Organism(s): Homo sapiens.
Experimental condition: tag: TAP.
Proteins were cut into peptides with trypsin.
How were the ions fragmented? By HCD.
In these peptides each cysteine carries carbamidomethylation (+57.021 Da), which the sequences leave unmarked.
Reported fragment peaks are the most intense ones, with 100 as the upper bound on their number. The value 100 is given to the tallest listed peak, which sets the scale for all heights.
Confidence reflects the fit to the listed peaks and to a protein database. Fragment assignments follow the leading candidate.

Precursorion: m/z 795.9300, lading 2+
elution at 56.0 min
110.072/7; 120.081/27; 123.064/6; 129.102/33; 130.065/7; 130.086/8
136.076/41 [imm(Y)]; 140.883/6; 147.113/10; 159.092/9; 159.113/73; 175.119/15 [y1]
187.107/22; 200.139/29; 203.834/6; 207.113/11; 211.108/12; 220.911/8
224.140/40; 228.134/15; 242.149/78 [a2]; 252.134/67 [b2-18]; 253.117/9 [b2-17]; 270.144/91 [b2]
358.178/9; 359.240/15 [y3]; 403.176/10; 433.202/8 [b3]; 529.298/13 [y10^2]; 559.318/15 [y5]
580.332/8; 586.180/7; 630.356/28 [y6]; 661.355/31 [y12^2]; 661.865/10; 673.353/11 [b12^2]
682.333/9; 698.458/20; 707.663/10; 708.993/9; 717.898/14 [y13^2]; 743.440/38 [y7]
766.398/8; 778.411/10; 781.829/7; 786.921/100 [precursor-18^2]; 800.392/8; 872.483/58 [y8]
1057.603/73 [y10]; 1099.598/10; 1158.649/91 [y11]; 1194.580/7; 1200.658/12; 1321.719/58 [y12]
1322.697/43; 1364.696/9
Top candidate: [+42.0106]-NLYTGKELAAELAR
Match probability: 99%
Mods: acetylation on the N-terminus
Theoretical neutral mass: 1589.8413 Da
Cleavages seen: 11 of 13
Protein match: Mitogen-activated protein kinase kinase kinase 5 (MAP3K5, Q99683)
Location: 285-298
Organism: Homo sapiens
Neutral mass: 1589.845 Da
Order not shown by the fragments: G5-K6, A10-E11